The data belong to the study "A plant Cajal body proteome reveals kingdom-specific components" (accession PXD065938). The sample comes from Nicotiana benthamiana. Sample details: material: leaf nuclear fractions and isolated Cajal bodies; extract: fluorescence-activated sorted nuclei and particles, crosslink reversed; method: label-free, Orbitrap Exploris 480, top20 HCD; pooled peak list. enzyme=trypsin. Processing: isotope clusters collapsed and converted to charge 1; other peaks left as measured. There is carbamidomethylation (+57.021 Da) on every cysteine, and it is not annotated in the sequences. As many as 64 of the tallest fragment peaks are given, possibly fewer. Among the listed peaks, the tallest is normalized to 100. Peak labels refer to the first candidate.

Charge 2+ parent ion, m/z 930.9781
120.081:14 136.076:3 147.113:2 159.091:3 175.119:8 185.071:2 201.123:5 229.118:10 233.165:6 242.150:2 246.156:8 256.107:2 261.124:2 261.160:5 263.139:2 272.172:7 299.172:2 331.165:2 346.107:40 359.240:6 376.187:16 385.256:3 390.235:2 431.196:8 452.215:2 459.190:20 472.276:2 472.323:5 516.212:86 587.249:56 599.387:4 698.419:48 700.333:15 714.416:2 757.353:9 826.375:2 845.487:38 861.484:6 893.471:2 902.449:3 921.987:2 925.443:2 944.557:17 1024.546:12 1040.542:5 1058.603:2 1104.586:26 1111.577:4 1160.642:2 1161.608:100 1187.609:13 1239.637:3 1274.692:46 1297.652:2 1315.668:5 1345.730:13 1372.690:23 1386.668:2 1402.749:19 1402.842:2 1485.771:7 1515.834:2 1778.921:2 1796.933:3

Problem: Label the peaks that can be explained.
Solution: 175.119 [y1] | 272.172 [y2] | 385.256 [y3] | 599.387 [y5] | 714.416 [y6] | 861.484 [y7] | 1024.546 [y8] | 1187.609 [y9] | 1315.668 [y10] | 1372.690 [y11] | 1485.771 [y12] | 229.118 [b2] | 376.187 [b3] | 1297.652 [y10-H2O] | 201.123 [a2] | 120.081 [imm F] | 136.076 [imm Y]

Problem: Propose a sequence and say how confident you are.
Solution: DLFLGQYYFDTLLPR [confident]

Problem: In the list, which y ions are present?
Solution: y1, y2, y3, y5, y6, y7, y8, y9, y10, y11 and y12.

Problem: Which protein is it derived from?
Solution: Pre-mRNA-splicing factor 38 (LOC104224996, A0A1U7W4T8, Nicotiana sylvestris), residues 143 to 157 (other genes whose proteins hold it: 2).

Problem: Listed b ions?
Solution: b2 and b3.